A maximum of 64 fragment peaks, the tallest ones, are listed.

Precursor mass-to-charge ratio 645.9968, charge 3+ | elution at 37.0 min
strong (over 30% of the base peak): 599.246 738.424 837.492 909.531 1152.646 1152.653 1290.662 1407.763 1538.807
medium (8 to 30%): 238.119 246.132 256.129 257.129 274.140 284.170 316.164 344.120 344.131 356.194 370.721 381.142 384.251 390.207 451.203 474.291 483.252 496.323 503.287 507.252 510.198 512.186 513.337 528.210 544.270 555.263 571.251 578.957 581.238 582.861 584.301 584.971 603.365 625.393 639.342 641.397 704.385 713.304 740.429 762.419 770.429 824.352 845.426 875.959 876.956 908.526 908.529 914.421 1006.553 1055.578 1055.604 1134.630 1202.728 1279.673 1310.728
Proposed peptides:
  ANPDMPSAPFAVNQIVHK - very high, 99%
Mods: none
Chemical formula: C86H134N24O25S
Mass error: +0.7 ppm
Share of listed intensity explained: 44%
Cleavages seen: 12 of 17
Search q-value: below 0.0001
Organism: Caulobacter vibrioides
Precursor neutral mass: 1934.969 Da
Order not fixed by the main ion series: A1-N2, P3-D4, N13-Q14, I15-V16, H17-K18
Ions assigned:
238.119 → internal-PSA-18
256.129 → internal-PSA
284.170 → y2
316.164 → internal-APF
356.194 → internal-NQI
381.142 → b4-17
496.323 → y4
512.186 → b5-17
528.210 → internal-PDMPS
584.301 → y16^3
599.246 → internal-PDMPSA
704.385 → y13^2
713.304 → b7
738.424 → y6
837.492 → y7
875.959 → y16^2
908.529 → y8
1055.604 → y9
1152.653 → y10
1310.728 → y12
1407.763 → y13
1538.807 → y14

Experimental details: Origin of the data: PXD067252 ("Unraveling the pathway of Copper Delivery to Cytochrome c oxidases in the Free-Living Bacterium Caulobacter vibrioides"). Sample source (organism): Caulobacter vibrioides NA1000. The sample: strain: NA1000; material: whole cells. Cleavage enzyme: trypsin. The data come from timsTOF Pro.